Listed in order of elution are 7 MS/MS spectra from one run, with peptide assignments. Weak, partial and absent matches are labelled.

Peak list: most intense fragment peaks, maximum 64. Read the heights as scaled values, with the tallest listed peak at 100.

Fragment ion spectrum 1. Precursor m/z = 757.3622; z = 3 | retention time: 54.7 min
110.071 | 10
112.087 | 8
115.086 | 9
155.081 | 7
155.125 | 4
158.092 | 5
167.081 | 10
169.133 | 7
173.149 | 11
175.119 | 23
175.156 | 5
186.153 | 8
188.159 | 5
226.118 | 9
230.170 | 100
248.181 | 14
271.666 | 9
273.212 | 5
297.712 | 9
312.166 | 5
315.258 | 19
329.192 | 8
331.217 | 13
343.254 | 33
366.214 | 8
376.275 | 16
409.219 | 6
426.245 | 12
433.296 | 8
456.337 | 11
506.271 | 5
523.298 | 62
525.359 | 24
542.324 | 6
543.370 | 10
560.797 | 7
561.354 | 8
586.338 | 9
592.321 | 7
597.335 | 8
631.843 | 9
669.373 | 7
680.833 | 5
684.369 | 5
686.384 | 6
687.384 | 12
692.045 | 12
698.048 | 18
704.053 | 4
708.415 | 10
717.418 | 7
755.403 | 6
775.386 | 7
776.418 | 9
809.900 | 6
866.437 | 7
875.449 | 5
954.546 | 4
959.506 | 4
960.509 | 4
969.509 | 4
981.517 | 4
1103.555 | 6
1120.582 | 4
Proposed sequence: [+229.1629]-IISPGSST[+79.9663]PSSTRS[+79.9663]PPPGR (0.40); else [+229.1629]-IISPGS[+79.9663]STPSSTRS[+79.9663]PPPGR (0.20); else [+229.1629]-IIS[+79.9663]PGSSTPSSTRS[+79.9663]PPPGR (0.15); else [+229.1629]-IISPGSS[+79.9663]TPSSTRS[+79.9663]PPPGR (0.10)
Localization is not certain.
Measured neutral mass: 2269.065 Da
Labelled peaks (best match):
110.071 | 10 unassigned
112.087 | 8 R-NH3 immonium
115.086 | 9 unassigned
155.081 | 7 unassigned
155.125 | 4 unassigned
158.092 | 5 y1-NH3
167.081 | 10 unassigned
169.133 | 7 unassigned
173.149 | 11 unassigned
175.119 | 23 y1
175.156 | 5 unassigned
186.153 | 8 unassigned
188.159 | 5 unassigned
226.118 | 9 unassigned
230.170 | 100 cleaved tag
248.181 | 14 unassigned
271.666 | 9 unassigned
273.212 | 5 unassigned
297.712 | 9 unassigned
312.166 | 5 y3-NH3
315.258 | 19 a1
329.192 | 8 y3
331.217 | 13 unassigned
343.254 | 33 b1
366.214 | 8 unassigned
376.275 | 16 unassigned
409.219 | 6 y4-NH3
426.245 | 12 y4
433.296 | 8 unassigned
456.337 | 11 b2
506.271 | 5 y5-NH3
523.298 | 62 y5
525.359 | 24 b3-H2O
542.324 | 6 unassigned
543.370 | 10 b3
560.797 | 7 y11-H3PO4(2+)
561.354 | 8 unassigned
586.338 | 9 unassigned
592.321 | 7 y6-H3PO4
597.335 | 8 unassigned
631.843 | 9 unassigned
669.373 | 7 unassigned
680.833 | 5 unassigned
684.369 | 5 unassigned
686.384 | 6 unassigned
687.384 | 12 unassigned
692.045 | 12 unassigned
698.048 | 18 unassigned
704.053 | 4 unassigned
708.415 | 10 unassigned
717.418 | 7 unassigned
755.403 | 6 unassigned
775.386 | 7 unassigned
776.418 | 9 unassigned
809.900 | 6 unassigned
866.437 | 7 unassigned
875.449 | 5 unassigned
954.546 | 4 b8-H3PO4
959.506 | 4 unassigned
960.509 | 4 unassigned
969.509 | 4 unassigned
981.517 | 4 unassigned
1103.555 | 6 unassigned
1120.582 | 4 y11-H3PO4

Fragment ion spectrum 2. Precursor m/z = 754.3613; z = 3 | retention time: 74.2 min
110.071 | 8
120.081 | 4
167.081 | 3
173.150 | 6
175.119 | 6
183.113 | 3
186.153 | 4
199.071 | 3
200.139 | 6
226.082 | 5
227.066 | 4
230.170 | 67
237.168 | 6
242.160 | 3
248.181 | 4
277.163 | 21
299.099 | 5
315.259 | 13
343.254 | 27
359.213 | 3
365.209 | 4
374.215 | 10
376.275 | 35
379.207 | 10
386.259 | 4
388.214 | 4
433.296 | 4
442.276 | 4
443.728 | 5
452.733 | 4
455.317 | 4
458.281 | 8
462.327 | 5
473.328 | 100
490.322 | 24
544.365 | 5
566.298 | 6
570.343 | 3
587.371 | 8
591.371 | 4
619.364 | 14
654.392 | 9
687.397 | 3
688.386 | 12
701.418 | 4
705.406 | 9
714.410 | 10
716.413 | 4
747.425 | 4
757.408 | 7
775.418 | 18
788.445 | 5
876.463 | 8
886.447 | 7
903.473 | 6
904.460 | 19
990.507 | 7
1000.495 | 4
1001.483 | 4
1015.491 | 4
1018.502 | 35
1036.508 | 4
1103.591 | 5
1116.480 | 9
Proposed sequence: [+229.1629]-LFES[+79.9663]SENIEDSNNPK[+229.1629] (0.65); else [+229.1629]-LFESS[+79.9663]ENIEDSNNPK[+229.1629] (0.35)
Localization is not certain.
Measured neutral mass: 2260.062 Da
Labelled peaks (best match):
110.071 | 8 unassigned
120.081 | 4 F immonium
167.081 | 3 unassigned
173.150 | 6 unassigned
175.119 | 6 unassigned
183.113 | 3 unassigned
186.153 | 4 unassigned
199.071 | 3 unassigned
200.139 | 6 unassigned
226.082 | 5 unassigned
227.066 | 4 unassigned
230.170 | 67 cleaved tag
237.168 | 6 y2(2+)
242.160 | 3 unassigned
248.181 | 4 unassigned
277.163 | 21 unassigned
299.099 | 5 unassigned
315.259 | 13 a1
343.254 | 27 b1
359.213 | 3 unassigned
365.209 | 4 unassigned
374.215 | 10 unassigned
376.275 | 35 y1
379.207 | 10 unassigned
386.259 | 4 unassigned
388.214 | 4 unassigned
433.296 | 4 unassigned
442.276 | 4 unassigned
443.728 | 5 y6-NH3(2+)
452.733 | 4 unassigned
455.317 | 4 y2-H2O
458.281 | 8 unassigned
462.327 | 5 a2
473.328 | 100 y2
490.322 | 24 b2
544.365 | 5 unassigned
566.298 | 6 unassigned
570.343 | 3 y3-NH3
587.371 | 8 y3
591.371 | 4 a3
619.364 | 14 b3
654.392 | 9 unassigned
687.397 | 3 unassigned
688.386 | 12 b4-H3PO4
701.418 | 4 y4
705.406 | 9 unassigned
714.410 | 10 unassigned
716.413 | 4 unassigned
747.425 | 4 unassigned
757.408 | 7 unassigned
775.418 | 18 b5-H3PO4
788.445 | 5 y5
876.463 | 8 unassigned
886.447 | 7 y6-NH3
903.473 | 6 y6
904.460 | 19 b6-H3PO4
990.507 | 7 unassigned
1000.495 | 4 unassigned
1001.483 | 4 unassigned
1015.491 | 4 y7-NH3
1018.502 | 35 b7-H3PO4
1036.508 | 4 unassigned
1103.591 | 5 unassigned
1116.480 | 9 b7

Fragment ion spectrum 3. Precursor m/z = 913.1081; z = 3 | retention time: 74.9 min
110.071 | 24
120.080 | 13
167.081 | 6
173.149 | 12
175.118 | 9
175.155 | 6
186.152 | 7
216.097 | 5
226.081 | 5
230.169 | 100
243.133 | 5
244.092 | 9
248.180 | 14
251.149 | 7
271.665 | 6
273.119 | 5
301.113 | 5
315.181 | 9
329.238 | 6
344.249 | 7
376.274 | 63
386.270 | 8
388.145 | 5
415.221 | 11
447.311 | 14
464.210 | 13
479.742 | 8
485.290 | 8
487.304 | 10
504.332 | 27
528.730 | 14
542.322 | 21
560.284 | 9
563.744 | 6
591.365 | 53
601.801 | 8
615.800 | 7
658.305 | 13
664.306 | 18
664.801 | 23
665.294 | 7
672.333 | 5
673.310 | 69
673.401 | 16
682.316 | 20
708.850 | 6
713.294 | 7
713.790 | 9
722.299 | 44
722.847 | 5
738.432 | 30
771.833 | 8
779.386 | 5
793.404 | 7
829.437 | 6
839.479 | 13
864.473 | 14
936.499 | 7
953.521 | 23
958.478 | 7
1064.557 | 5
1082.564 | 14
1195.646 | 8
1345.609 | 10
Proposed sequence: [+229.1629]-RSS[+79.9663]SAEESGQDVLENTFSQK[+229.1629] (0.60); else [+229.1629]-RS[+79.9663]SSAEESGQDVLENTFSQK[+229.1629] (0.35); else [+229.1629]-RSSS[+79.9663]AEESGQDVLENTFSQK[+229.1629] (0.05)
Localization is not certain.
Measured neutral mass: 2736.302 Da
Labelled peaks (best match):
110.071 | 24 unassigned
120.080 | 13 F immonium
167.081 | 6 unassigned
173.149 | 12 unassigned
175.118 | 9 unassigned
175.155 | 6 unassigned
186.152 | 7 unassigned
216.097 | 5 internal-NT
226.081 | 5 unassigned
230.169 | 100 cleaved tag
243.133 | 5 internal-LE
244.092 | 9 internal-QD
248.180 | 14 unassigned
251.149 | 7 unassigned
271.665 | 6 b3-H3PO4(2+)
273.119 | 5 internal-SGQ
301.113 | 5 internal-GQD
315.181 | 9 b4-H3PO4(2+)
329.238 | 6 unassigned
344.249 | 7 unassigned
376.274 | 63 y1
386.270 | 8 b1
388.145 | 5 internal-SGQD
415.221 | 11 b6-H3PO4(2+)
447.311 | 14 unassigned
464.210 | 13 b6(2+)
479.742 | 8 b7-H3PO4(2+)
485.290 | 8 unassigned
487.304 | 10 y2-NH3
504.332 | 27 y2
528.730 | 14 b7(2+)
542.322 | 21 b3-H3PO4
560.284 | 9 unassigned
563.744 | 6 unassigned
591.365 | 53 y3
601.801 | 8 unassigned
615.800 | 7 b10-H3PO4(2+)
658.305 | 13 unassigned
664.306 | 18 unassigned
664.801 | 23 unassigned
665.294 | 7 unassigned
672.333 | 5 unassigned
673.310 | 69 b11-H3PO4(2+)
673.401 | 16 unassigned
682.316 | 20 unassigned
708.850 | 6 unassigned
713.294 | 7 b11-H2O(2+)
713.790 | 9 b11-NH3(2+)
722.299 | 44 b11(2+)
722.847 | 5 b12-H3PO4(2+)
738.432 | 30 y4
771.833 | 8 b12(2+)
779.386 | 5 b13-H3PO4(2+)
793.404 | 7 unassigned
829.437 | 6 b6-H3PO4
839.479 | 13 y5
864.473 | 14 unassigned
936.499 | 7 y6-NH3
953.521 | 23 y6
958.478 | 7 b7-H3PO4
1064.557 | 5 y7-H2O
1082.564 | 14 y7
1195.646 | 8 y8
1345.609 | 10 b11-H3PO4

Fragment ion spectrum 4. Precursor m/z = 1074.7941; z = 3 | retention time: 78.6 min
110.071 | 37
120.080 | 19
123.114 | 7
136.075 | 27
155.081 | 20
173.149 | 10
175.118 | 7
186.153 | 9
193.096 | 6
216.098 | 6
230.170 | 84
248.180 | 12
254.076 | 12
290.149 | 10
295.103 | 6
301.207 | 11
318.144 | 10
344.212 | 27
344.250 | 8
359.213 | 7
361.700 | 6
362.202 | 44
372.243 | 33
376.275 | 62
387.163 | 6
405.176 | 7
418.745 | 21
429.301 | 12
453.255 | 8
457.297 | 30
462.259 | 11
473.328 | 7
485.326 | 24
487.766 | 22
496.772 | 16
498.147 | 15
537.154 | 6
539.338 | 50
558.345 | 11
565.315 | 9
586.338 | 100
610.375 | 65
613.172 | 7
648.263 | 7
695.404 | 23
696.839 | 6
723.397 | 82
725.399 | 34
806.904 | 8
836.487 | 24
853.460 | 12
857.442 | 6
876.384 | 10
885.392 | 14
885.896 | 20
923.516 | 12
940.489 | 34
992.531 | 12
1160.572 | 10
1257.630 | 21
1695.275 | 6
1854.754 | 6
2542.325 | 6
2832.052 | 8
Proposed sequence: [+229.1629]-NLEHLSS[+79.9663]FSS[+79.9663]DEDDPGYSQDAYK[+229.1629] (0.50); else [+229.1629]-NLEHLSS[+79.9663]FS[+79.9663]SDEDDPGYSQDAYK[+229.1629] (0.45)
Localization is not certain.
Measured neutral mass: 3221.360 Da
Labelled peaks (best match):
110.071 | 37 H immonium
120.080 | 19 F immonium
123.114 | 7 unassigned
136.075 | 27 Y immonium
155.081 | 20 internal-PG
173.149 | 10 unassigned
175.118 | 7 unassigned
186.153 | 9 unassigned
193.096 | 6 unassigned
216.098 | 6 internal-SQ
230.170 | 84 cleaved tag
248.180 | 12 unassigned
254.076 | 12 unassigned
290.149 | 10 unassigned
295.103 | 6 unassigned
301.207 | 11 unassigned
318.144 | 10 internal-PGY
344.212 | 27 b1
344.250 | 8 unassigned
359.213 | 7 unassigned
361.700 | 6 unassigned
362.202 | 44 b4(2+)
372.243 | 33 unassigned
376.275 | 62 y1
387.163 | 6 unassigned
405.176 | 7 internal-PGYS
418.745 | 21 b5(2+)
429.301 | 12 a2
453.255 | 8 b6-H2O(2+)
457.297 | 30 b2
462.259 | 11 b6(2+)
473.328 | 7 unassigned
485.326 | 24 unassigned
487.766 | 22 unassigned
496.772 | 16 b7-H3PO4(2+)
498.147 | 15 unassigned
537.154 | 6 unassigned
539.338 | 50 y2
558.345 | 11 a3
565.315 | 9 unassigned
586.338 | 100 b3
610.375 | 65 y3
613.172 | 7 unassigned
648.263 | 7 internal-PGYSQD
695.404 | 23 a4
696.839 | 6 unassigned
723.397 | 82 b4
725.399 | 34 y4
806.904 | 8 unassigned
836.487 | 24 b5
853.460 | 12 y5
857.442 | 6 unassigned
876.384 | 10 unassigned
885.392 | 14 unassigned
885.896 | 20 unassigned
923.516 | 12 b6
940.489 | 34 y6
992.531 | 12 b7-H3PO4
1160.572 | 10 y8
1257.630 | 21 y9
1695.275 | 6 unassigned
1854.754 | 6 unassigned
2542.325 | 6 unassigned
2832.052 | 8 unassigned

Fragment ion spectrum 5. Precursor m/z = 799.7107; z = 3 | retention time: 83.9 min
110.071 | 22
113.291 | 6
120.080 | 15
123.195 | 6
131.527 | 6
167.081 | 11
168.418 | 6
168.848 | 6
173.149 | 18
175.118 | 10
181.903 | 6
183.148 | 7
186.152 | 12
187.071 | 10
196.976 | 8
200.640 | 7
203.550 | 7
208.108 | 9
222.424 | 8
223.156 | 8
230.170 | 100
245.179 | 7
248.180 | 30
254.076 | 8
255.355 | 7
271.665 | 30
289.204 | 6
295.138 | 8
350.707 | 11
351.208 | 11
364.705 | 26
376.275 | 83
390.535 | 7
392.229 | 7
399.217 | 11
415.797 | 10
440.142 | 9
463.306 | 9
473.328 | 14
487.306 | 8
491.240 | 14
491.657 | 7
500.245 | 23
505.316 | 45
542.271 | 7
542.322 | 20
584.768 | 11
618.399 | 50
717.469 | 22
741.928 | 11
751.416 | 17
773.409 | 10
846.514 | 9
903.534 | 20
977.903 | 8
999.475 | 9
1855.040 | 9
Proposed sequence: [+229.1629]-RSS[+79.9663]WSS[+79.9663]DEGIGEVLEK[+229.1629] (0.40); else [+229.1629]-RSS[+79.9663]WS[+79.9663]SDEGIGEVLEK[+229.1629] (0.30); else [+229.1629]-RS[+79.9663]SWSS[+79.9663]DEGIGEVLEK[+229.1629] (0.15); else [+229.1629]-RS[+79.9663]SWS[+79.9663]SDEGIGEVLEK[+229.1629] (0.10)
Localization is not certain.
Measured neutral mass: 2396.110 Da
Labelled peaks (best match):
110.071 | 22 unassigned
113.291 | 6 unassigned
120.080 | 15 unassigned
123.195 | 6 unassigned
131.527 | 6 unassigned
167.081 | 11 unassigned
168.418 | 6 unassigned
168.848 | 6 unassigned
173.149 | 18 unassigned
175.118 | 10 unassigned
181.903 | 6 unassigned
183.148 | 7 unassigned
186.152 | 12 unassigned
187.071 | 10 unassigned
196.976 | 8 unassigned
200.640 | 7 unassigned
203.550 | 7 unassigned
208.108 | 9 unassigned
222.424 | 8 unassigned
223.156 | 8 unassigned
230.170 | 100 cleaved tag
245.179 | 7 unassigned
248.180 | 30 unassigned
254.076 | 8 unassigned
255.355 | 7 unassigned
271.665 | 30 b3-H3PO4(2+)
289.204 | 6 unassigned
295.138 | 8 unassigned
350.707 | 11 unassigned
351.208 | 11 unassigned
364.705 | 26 b4-H3PO4(2+)
376.275 | 83 y1
390.535 | 7 unassigned
392.229 | 7 unassigned
399.217 | 11 unassigned
415.797 | 10 unassigned
440.142 | 9 unassigned
463.306 | 9 unassigned
473.328 | 14 unassigned
487.306 | 8 y2-H2O
491.240 | 14 unassigned
491.657 | 7 unassigned
500.245 | 23 unassigned
505.316 | 45 y2
542.271 | 7 unassigned
542.322 | 20 b3-H3PO4
584.768 | 11 unassigned
618.399 | 50 y3
717.469 | 22 y4
741.928 | 11 unassigned
751.416 | 17 unassigned
773.409 | 10 unassigned
846.514 | 9 y5
903.534 | 20 y6
977.903 | 8 unassigned
999.475 | 9 unassigned
1855.040 | 9 unassigned

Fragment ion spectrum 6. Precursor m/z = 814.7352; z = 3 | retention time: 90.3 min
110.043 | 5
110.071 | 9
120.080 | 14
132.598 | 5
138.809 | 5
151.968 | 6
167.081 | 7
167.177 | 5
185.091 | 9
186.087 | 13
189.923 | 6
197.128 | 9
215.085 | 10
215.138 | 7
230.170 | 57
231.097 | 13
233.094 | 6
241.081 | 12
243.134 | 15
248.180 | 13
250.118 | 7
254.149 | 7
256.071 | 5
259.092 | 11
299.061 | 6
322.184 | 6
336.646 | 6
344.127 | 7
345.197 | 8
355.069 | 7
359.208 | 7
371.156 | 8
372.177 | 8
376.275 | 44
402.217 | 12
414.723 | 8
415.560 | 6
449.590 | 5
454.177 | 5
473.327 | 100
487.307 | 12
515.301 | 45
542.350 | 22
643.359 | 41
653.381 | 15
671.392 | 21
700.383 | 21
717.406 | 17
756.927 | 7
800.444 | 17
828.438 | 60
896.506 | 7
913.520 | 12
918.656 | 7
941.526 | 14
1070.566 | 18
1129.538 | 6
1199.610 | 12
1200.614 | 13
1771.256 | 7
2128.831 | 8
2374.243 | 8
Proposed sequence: [+229.1629]-DGLQGQLEEMTELES[+79.9663]PK[+229.1629] (0.99)
Mods: a TMT 6/10/11-plex tag on the N-terminus, phosphorylation on S15 and a TMT 6/10/11-plex tag on K17; Theoretical neutral mass: 2441.1803 Da; Backbone bonds with an ion: 11 of 16; Measured neutral mass: 2441.184 Da
Labelled peaks:
110.043 | 5 unassigned
110.071 | 9 unassigned
120.080 | 14 unassigned
132.598 | 5 unassigned
138.809 | 5 unassigned
151.968 | 6 unassigned
167.081 | 7 unassigned
167.177 | 5 unassigned
185.091 | 9 unassigned
186.087 | 13 internal-QG
189.923 | 6 unassigned
197.128 | 9 unassigned
215.085 | 10 internal-MT-H2O
215.138 | 7 internal-LE-CO
230.170 | 57 cleaved tag
231.097 | 13 internal-TE
233.094 | 6 internal-MT
241.081 | 12 internal-EE-H2O
243.134 | 15 internal-LE
248.180 | 13 unassigned
250.118 | 7 unassigned
254.149 | 7 unassigned
256.071 | 5 unassigned
259.092 | 11 internal-EE
299.061 | 6 unassigned
322.184 | 6 unassigned
336.646 | 6 unassigned
344.127 | 7 unassigned
345.197 | 8 b1
355.069 | 7 unassigned
359.208 | 7 unassigned
371.156 | 8 unassigned
372.177 | 8 internal-LEE
376.275 | 44 y1
402.217 | 12 b2
414.723 | 8 unassigned
415.560 | 6 unassigned
449.590 | 5 unassigned
454.177 | 5 unassigned
473.327 | 100 y2
487.307 | 12 a3
515.301 | 45 b3
542.350 | 22 y3-H3PO4
643.359 | 41 b4
653.381 | 15 unassigned
671.392 | 21 y4-H3PO4
700.383 | 21 b5
717.406 | 17 unassigned
756.927 | 7 unassigned
800.444 | 17 a6
828.438 | 60 b6
896.506 | 7 unassigned
913.520 | 12 y6-H3PO4
918.656 | 7 unassigned
941.526 | 14 b7
1070.566 | 18 b8
1129.538 | 6 unassigned
1199.610 | 12 b9
1200.614 | 13 b9 iso1
1771.256 | 7 unassigned
2128.831 | 8 unassigned
2374.243 | 8 unassigned

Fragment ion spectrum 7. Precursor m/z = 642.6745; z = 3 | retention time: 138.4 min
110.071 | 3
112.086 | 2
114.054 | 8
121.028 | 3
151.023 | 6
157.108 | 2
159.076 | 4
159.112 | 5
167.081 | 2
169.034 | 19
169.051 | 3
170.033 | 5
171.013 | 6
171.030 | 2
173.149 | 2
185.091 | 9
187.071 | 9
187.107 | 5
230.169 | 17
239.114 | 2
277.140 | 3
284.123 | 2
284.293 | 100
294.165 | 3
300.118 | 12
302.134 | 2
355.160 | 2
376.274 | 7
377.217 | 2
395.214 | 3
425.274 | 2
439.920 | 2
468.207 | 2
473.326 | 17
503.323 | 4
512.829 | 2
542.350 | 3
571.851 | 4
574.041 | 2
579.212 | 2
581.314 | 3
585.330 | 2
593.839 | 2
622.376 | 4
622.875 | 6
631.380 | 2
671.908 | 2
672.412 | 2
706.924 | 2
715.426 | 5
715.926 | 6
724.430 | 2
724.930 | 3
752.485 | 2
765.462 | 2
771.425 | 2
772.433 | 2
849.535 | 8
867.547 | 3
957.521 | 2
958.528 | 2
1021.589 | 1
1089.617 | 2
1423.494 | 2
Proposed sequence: [+42.0106]-AADVSVTHRPPLS[+79.9663]PK[+229.1629] (0.99)
Mods: acetylation on the N-terminus, phosphorylation on S13 and a TMT 6/10/11-plex tag on K15; Theoretical neutral mass: 1924.9975 Da; Backbone bonds with an ion: 5 of 14; Measured neutral mass: 1925.002 Da
Labelled peaks:
110.071 | 3 H immonium
112.086 | 2 R-NH3 immonium
114.054 | 8 b1
121.028 | 3 unassigned
151.023 | 6 unassigned
157.108 | 2 unassigned
159.076 | 4 unassigned
159.112 | 5 unassigned
167.081 | 2 b2-H2O
169.034 | 19 unassigned
169.051 | 3 unassigned
170.033 | 5 unassigned
171.013 | 6 unassigned
171.030 | 2 unassigned
173.149 | 2 unassigned
185.091 | 9 b2
187.071 | 9 unassigned
187.107 | 5 unassigned
230.169 | 17 cleaved tag
239.114 | 2 unassigned
277.140 | 3 unassigned
284.123 | 2 internal-DVS-H2O
284.293 | 100 unassigned
294.165 | 3 unassigned
300.118 | 12 b3
302.134 | 2 internal-DVS
355.160 | 2 unassigned
376.274 | 7 y1
377.217 | 2 unassigned
395.214 | 3 internal-THR
425.274 | 2 y6-H3PO4(2+)
439.920 | 2 unassigned
468.207 | 2 b5-H2O
473.326 | 17 y2
503.323 | 4 y7-H3PO4(2+)
512.829 | 2 unassigned
542.350 | 3 y3-H3PO4
571.851 | 4 y8-H3PO4(2+)
574.041 | 2 unassigned
579.212 | 2 unassigned
581.314 | 3 unassigned
585.330 | 2 unassigned
593.839 | 2 unassigned
622.376 | 4 y9-H3PO4(2+)
622.875 | 6 y9-H3PO4(2+) iso1
631.380 | 2 unassigned
671.908 | 2 y10-H3PO4(2+)
672.412 | 2 y10-H3PO4(2+) iso1
706.924 | 2 unassigned
715.426 | 5 y11-H3PO4(2+)
715.926 | 6 y11-H3PO4(2+) iso1
724.430 | 2 unassigned
724.930 | 3 unassigned
752.485 | 2 y5-H3PO4
765.462 | 2 unassigned
771.425 | 2 unassigned
772.433 | 2 unassigned
849.535 | 8 y6-H3PO4
867.547 | 3 unassigned
957.521 | 2 unassigned
958.528 | 2 unassigned
1021.589 | 1 unassigned
1089.617 | 2 unassigned
1423.494 | 2 unassigned

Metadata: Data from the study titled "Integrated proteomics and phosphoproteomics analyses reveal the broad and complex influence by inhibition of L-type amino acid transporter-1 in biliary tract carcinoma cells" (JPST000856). The material is from Homo sapiens. Conditions of this sample: strain: HuCCT1; material: biliary tract cancer cells; extract: IMAC phosphopeptide enrichment. Enzyme used for proteolysis: trypsin. Spectrometer: Q Exactive.